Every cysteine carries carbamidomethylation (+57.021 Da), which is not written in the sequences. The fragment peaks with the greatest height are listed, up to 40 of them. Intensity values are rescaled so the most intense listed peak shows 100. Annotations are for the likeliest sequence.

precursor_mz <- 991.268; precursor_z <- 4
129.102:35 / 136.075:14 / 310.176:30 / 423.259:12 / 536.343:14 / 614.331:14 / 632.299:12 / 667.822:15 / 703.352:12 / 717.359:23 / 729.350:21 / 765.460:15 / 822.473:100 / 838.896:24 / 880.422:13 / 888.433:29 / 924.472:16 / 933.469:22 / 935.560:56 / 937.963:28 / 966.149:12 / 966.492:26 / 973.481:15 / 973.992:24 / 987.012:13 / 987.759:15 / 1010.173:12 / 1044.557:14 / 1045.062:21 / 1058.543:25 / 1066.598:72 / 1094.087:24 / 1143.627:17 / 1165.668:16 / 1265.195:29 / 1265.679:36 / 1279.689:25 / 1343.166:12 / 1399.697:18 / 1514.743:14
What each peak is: 310.18 [y2+ +YK], 423.26 [y3+ +L], 536.34 [y4+ +L], 765.46 [y6+ +TQ], 822.47 [y7+ +G], 935.56 [y8+ +L], 1066.60 [y9+ +M], 1165.67 [y10+ +V], 1279.69 [y11+ +N], 1044.56 [y18++], 1094.09 [y19++ +V], 1143.63 [y20++ +V], 1265.20 [y22++ +NE], 614.33 [b6+], 729.35 [b7+ +D], 632.30 [b11++], 667.82 [b12++ +A], 717.36 [b13++ +V], 838.90 [b15++ +NE], 888.43 [b16++ +V], 937.96 [b17++ +V], 973.48 [b18++ +A], 1058.54 [b20++ +GI], 966.15 [b26+++], 129.10 [y1-H2O+], 987.01 [precursor-NH3++++], 136.08 [immonium Y], 966.49 [b26+++ isotope], 1045.06 [y18++ isotope]
Peptide call: KSQGNVDNKEYAVNEVVAGIKEYFNVMLGTQLLYK
Estimated probability: 99%
Mods: none
Formula: C178H281N45O55S
Intensity explained: 79%
Protein: Mortality factor 4-like protein 2 (MORF4L2, Q15014)
Residues: 167-201
Species: Homo sapiens
Observed mass: 3961.043 Da
Residues the ladder does not order: K1-V6, N8-Y11, N14-E15, G19-I20, K21-F24, T30-Q31, Y34-K35

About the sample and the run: Species sampled: Homo sapiens. The protease here was trypsin. Fragmentation by HCD.